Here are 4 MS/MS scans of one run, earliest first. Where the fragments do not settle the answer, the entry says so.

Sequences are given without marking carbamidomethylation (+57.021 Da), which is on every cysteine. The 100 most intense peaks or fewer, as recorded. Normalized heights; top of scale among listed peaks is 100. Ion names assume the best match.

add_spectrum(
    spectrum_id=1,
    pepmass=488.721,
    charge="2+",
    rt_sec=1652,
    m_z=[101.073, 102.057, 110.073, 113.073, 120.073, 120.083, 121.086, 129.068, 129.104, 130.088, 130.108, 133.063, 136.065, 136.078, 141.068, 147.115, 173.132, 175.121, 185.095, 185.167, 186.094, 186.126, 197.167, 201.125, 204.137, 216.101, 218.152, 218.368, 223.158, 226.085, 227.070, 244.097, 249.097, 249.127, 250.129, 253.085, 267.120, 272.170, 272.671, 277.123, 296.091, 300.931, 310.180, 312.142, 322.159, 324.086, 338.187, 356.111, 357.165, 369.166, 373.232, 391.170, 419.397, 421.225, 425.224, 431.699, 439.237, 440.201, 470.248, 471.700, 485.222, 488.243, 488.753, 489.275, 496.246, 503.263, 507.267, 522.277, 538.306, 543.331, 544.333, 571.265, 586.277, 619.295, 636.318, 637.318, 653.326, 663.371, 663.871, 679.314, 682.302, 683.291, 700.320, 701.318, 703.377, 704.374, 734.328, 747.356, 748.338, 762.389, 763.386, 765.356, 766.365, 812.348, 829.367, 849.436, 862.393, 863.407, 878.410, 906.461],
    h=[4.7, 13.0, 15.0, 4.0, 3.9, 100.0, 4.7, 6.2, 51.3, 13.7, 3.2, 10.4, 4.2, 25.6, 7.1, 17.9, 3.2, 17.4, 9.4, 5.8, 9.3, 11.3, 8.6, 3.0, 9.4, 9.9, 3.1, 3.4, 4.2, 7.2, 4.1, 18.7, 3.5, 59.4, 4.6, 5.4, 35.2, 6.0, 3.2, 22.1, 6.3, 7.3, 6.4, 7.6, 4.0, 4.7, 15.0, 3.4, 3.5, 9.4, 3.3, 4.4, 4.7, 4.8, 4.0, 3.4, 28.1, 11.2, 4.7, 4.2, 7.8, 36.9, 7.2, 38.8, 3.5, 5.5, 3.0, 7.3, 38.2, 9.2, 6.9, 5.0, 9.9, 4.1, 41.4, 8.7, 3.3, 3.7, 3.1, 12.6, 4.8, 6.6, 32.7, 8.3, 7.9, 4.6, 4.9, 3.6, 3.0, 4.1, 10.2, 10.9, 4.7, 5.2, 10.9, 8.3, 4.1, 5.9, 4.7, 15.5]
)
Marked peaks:
- immonium E, 102.06
- immonium F, 120.08
- immonium F 13C, 121.09
- immonium Y, 136.08
- y1, 175.12
- a2, 249.13
- a2 13C, 250.13
- b2, 277.12
- y2, 322.16
- b3, 391.17
- y3-CH4SO, 421.23
- y3, 485.22
- y4-CH4SO, 522.28
- y4, 586.28
- y5-CH4SO, 636.32
- y5-CH4SO 13C, 637.32
- y5-H2O, 682.30
- y5-NH3, 683.29
- y5, 700.32
- y5 13C, 701.32
- y6, 829.37
Peptide call: FENTYM(ox)R [very likely]
From protein: Valine--tRNA ligase (valS, A0AAW8RCY7)

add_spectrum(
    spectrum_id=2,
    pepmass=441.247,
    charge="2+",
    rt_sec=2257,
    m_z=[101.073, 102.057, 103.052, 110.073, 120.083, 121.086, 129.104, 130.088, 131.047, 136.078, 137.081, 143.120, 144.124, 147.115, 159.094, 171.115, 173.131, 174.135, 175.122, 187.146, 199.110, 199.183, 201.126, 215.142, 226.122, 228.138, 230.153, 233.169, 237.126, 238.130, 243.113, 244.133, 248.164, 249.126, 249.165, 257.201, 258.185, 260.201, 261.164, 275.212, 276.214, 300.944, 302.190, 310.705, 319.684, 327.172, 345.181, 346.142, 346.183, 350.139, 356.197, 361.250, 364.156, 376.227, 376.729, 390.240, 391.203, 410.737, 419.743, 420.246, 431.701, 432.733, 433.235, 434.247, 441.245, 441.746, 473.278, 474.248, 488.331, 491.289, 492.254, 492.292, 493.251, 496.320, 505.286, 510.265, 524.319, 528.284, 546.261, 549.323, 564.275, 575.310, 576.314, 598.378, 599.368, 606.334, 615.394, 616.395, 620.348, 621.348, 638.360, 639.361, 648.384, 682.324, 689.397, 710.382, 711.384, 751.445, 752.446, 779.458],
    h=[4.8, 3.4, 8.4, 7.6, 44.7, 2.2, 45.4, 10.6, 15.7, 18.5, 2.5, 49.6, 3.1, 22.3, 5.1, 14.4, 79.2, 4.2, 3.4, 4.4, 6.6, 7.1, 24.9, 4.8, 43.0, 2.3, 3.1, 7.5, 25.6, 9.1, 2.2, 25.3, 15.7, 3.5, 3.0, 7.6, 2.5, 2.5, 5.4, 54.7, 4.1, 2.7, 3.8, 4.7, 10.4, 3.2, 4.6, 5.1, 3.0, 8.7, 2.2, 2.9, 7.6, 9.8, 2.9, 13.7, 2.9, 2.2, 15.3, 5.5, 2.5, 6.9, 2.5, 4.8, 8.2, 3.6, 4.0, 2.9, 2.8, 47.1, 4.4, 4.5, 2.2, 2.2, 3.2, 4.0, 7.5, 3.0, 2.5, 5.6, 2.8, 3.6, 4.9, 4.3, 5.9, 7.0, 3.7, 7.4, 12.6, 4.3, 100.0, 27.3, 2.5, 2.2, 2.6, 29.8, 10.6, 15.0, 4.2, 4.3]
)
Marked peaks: none made
Peptide call: no peptide assigned

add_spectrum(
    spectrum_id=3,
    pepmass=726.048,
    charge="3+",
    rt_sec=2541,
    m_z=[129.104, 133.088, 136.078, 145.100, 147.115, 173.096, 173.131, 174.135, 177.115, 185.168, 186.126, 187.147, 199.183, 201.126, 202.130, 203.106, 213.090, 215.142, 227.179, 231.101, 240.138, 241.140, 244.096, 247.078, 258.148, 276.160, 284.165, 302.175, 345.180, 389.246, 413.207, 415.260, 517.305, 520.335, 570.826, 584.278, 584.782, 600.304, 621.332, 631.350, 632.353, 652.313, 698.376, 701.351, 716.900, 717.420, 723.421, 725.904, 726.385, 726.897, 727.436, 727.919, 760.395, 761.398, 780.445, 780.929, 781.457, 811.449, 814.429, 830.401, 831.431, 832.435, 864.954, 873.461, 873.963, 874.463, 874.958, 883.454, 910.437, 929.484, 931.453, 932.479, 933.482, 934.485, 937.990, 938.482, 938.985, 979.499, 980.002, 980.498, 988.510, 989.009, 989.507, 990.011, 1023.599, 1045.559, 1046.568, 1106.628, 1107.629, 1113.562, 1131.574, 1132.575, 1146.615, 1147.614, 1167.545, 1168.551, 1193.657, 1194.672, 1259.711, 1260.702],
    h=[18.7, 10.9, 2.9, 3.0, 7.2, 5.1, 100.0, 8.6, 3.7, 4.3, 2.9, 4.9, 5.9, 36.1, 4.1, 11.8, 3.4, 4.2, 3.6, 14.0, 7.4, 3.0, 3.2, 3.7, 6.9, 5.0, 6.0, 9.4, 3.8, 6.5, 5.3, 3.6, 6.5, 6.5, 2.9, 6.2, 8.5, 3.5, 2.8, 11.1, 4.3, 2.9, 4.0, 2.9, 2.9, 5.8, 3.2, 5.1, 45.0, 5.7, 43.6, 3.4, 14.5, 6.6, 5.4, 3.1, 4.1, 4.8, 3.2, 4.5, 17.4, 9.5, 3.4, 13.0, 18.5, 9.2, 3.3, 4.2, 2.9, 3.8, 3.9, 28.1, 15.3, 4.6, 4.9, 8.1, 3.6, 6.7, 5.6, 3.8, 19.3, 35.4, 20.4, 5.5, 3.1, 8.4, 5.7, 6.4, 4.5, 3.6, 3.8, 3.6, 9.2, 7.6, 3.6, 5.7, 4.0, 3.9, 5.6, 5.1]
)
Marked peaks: none made
Peptide call: unknown

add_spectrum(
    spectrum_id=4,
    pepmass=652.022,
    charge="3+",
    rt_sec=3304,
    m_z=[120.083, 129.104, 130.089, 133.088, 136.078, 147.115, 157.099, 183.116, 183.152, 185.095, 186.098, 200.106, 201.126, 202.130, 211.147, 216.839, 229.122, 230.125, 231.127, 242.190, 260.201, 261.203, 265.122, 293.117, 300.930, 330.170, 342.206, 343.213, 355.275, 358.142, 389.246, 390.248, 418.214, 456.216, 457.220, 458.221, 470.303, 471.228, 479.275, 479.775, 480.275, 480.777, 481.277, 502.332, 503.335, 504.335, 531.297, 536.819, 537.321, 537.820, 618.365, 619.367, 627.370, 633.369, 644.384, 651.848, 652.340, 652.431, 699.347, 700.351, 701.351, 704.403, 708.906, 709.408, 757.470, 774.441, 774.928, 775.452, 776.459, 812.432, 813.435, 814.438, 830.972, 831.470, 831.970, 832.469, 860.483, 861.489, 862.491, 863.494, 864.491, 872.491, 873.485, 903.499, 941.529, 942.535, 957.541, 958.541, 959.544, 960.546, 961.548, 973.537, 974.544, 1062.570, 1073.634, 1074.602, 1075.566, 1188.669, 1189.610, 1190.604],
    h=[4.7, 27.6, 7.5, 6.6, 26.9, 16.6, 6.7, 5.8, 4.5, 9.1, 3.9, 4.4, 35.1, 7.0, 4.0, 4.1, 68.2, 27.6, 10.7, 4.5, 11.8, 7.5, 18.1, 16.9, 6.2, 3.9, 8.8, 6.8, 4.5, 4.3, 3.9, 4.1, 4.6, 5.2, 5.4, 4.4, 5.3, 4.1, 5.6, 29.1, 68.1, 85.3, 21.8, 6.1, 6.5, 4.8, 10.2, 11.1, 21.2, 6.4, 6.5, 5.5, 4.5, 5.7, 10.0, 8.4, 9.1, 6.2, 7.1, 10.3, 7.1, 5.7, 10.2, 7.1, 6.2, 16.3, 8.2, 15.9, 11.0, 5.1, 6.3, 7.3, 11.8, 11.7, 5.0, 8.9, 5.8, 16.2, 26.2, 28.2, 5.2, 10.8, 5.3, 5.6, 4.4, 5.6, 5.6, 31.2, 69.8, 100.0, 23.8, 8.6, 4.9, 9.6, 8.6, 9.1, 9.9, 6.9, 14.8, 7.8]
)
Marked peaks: none made
Peptide call: no peptide assigned

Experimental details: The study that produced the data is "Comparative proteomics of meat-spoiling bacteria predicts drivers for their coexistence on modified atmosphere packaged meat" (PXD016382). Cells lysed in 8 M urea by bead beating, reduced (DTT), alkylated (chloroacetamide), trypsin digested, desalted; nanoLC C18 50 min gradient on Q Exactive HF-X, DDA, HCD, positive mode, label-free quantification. Conditions of this sample: material: bacterial cells; medium: meat simulation medium; time: exponential growth phase. The sample was digested using trypsin. Note that the data were acquired on Q Exactive HF-X with HCD fragmentation.